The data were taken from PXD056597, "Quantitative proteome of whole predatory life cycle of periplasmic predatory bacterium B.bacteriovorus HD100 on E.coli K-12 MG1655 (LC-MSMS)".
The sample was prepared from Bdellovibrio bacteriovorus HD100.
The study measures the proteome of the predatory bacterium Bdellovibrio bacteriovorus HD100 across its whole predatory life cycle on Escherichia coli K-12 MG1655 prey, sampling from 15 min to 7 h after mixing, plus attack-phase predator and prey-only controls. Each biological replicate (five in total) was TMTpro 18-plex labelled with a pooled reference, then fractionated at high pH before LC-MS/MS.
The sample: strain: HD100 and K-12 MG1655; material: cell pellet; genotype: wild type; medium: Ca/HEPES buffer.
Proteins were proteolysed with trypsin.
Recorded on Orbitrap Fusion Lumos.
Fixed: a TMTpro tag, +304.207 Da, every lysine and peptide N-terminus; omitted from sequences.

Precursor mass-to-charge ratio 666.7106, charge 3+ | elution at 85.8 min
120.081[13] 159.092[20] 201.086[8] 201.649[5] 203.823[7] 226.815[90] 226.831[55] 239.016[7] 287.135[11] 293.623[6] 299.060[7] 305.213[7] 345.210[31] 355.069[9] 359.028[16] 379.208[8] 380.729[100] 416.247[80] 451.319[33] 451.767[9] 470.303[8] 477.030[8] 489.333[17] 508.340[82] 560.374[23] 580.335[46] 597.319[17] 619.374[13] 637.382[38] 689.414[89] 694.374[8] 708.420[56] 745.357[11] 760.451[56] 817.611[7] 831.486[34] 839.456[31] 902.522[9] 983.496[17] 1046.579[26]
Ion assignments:
201.09 int AE
305.21 cleaved tag
451.32 y1
489.33 b2
508.34 y2
560.37 b3
619.37 y3-H2O
637.38 y3
689.41 b4
708.42 y4
760.45 b5
831.49 b6
902.52 b7
Suggested sequence: AIAEAAAQLM(ox)AEGK, very high, 99%
Elemental formula: C74[13C]14H150N18[15N]4O27S
Cleavages seen: 10 of 13
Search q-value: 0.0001
From protein: Pyruvate, phosphate dikinase (ppdK, Q6MNT6)
Taxon: Bdellovibrio bacteriovorus
Measured neutral mass: 1997.110 Da